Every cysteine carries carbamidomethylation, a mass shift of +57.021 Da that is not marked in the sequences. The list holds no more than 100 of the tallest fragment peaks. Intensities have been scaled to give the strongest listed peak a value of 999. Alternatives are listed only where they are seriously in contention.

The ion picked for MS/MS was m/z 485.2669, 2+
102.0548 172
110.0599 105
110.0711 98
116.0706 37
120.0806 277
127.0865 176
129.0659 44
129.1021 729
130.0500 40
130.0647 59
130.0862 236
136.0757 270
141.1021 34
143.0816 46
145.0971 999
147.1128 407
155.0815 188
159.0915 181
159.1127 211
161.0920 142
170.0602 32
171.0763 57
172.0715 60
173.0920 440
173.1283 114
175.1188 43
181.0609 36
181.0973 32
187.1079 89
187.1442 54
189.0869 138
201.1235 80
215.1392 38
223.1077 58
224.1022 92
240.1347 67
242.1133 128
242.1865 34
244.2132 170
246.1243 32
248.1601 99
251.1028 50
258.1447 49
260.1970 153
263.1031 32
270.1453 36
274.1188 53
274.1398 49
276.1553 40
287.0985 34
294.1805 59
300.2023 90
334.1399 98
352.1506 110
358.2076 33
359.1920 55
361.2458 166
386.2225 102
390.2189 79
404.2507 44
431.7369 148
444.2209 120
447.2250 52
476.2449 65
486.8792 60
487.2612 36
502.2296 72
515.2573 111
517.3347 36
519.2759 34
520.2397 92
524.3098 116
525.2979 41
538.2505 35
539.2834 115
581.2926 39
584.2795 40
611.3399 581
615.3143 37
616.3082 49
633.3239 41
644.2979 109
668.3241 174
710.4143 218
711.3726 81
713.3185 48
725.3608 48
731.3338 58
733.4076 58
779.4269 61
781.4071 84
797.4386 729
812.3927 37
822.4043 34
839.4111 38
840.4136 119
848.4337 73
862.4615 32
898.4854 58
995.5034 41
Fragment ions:
147.1128,y1 +K
260.1970,y2 +I
361.2458,y3 +T
524.3098,y4 +Y
611.3399,y5 +S
710.4143,y6 +V
797.4386,y7 +S
898.4854,y8 +T
173.0920,b2 +AT
359.1920,b4 +SV
129.1021,y1-H2O
130.0862,y1-NH3
242.1865,y2-H2O
779.4269,y7-H2O
390.2189,y7-H2O++
155.0815,b2-H2O
242.1133,b3-H2O
145.0971,a2
159.1127,int SV-CO
161.0920,int TS-CO
171.0763,int TS-H2O
187.1079,int SV
187.1442,int TI-CO
189.0869,int TS
215.1392,int TI
223.1077,int SY-CO
251.1028,int SY
274.1398,int SVS
334.1399,int SYT-H2O
352.1506,int SYT
136.0757,immonium Y
Interpretation: ATSVSYTIK, 99%
Mods: none | Elemental formula: C43H72N10O15 | Monoisotopic mass: 968.5179 Da | Precursor mass error: +1.4 ppm | Intensity explained: 58% | Bonds covered: 8 of 8 | From protein: Antigenic protein P1 (EHI_015380, P20302) | Organism: Entamoeba histolytica

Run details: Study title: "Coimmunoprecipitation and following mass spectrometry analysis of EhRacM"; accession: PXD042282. Sample from Entamoeba histolytica HM-1:IMSS. Experimental condition: strain: HM-1:IMSS; material: trophozoites; genotype: HA-EhRacM overexpression; treatment: DSP crosslinking; medium: BIS medium; extract: anti-HA co-immunoprecipitation eluate. Digested with trypsin. The mass spectrometer was Orbitrap Fusion Lumos.